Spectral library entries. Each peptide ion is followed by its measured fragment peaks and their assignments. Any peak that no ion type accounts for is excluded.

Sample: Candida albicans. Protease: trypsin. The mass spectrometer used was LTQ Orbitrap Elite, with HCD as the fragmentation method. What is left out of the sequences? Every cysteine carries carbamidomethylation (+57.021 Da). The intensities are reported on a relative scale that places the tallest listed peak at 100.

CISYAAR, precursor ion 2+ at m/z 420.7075
Mz=133.044; rel_int=23; ion=a(1)
Mz=136.076; rel_int=17; ion=Imm-Y
Mz=158.093; rel_int=10; ion=y(1)-NH3
Mz=175.120; rel_int=31; ion=y(1)
Mz=229.129; rel_int=5; ion=y(2)-NH3
Mz=246.128; rel_int=100; ion=a(2)
Mz=246.155; rel_int=5; ion=y(2)
Mz=274.123; rel_int=5; ion=b(2)
Mz=300.168; rel_int=8; ion=y(3)-NH3
Mz=317.195; rel_int=11; ion=y(3)
Mz=322.142; rel_int=10; ion=int(SYA)
Mz=480.260; rel_int=13; ion=y(4)
Mz=567.292; rel_int=92; ion=y(5)
Mz=680.376; rel_int=9; ion=y(6)
Estimated probability: 0.99